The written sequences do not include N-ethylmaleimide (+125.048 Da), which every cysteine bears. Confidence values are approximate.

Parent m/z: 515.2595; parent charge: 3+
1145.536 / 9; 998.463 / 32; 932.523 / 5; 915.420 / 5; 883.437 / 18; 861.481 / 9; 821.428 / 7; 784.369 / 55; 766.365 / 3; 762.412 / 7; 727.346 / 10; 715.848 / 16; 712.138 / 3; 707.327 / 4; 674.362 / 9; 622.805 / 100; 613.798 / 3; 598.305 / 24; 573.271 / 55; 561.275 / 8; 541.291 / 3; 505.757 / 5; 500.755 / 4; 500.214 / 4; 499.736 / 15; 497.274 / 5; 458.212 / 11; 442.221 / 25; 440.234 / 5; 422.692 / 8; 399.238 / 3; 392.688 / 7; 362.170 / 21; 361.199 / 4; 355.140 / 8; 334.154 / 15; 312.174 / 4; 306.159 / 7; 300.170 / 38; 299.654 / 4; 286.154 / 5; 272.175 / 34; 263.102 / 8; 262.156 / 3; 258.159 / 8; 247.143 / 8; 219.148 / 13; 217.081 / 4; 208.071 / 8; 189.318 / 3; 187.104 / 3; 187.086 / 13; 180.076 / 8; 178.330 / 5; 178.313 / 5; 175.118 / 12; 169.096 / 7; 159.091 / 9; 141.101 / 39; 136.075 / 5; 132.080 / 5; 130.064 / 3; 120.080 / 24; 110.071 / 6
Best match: LWVFDVGEGTQHR
Est. probability: 0.99
Formula: C70H102N20O20
Error: -0.8 ppm
Share of listed intensity explained: 71%
Bonds covered: 11 of 12
Residues whose order the peaks leave open: G9-T10
Fragment assignments: [(622.81, "y11++"), (784.37, "y7+"), (573.27, "y10++"), (300.17, "b2+"), (272.18, "a2+"), (998.46, "y9+"), (442.22, "y8++"), (598.31, "y5+"), (120.08, "immonium F"), (362.17, "VFD internal"), (883.44, "y8+"), (715.85, "y12++"), (499.74, "y9++"), (219.15, "VF-CO internal"), (175.12, "y1+"), (727.35, "y6+"), (1145.54, "y10+"), (159.09, "immonium W"), (258.16, "WV-CO internal"), (247.14, "VF internal"), (263.10, "FD internal"), (392.69, "y7++"), (110.07, "immonium H"), (286.15, "WV internal"), (440.23, "y3+"), (312.17, "y2+"), (707.33, "y12-NH3++"), (299.65, "y5++"), (613.80, "y11-H2O++"), (399.24, "b3+"), (766.37, "y7-H2O+")]

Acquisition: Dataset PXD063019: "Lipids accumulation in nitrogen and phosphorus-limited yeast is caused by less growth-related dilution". Species in the dataset: Yarrowia lipolytica and Rhodotorula toruloides. Recorded for this sample: strain: IFO0880; material: cells; method: label-free data-dependent acquisition, Orbitrap Fusion Lumos. Digested with trypsin. Ion dissociation was performed by HCD.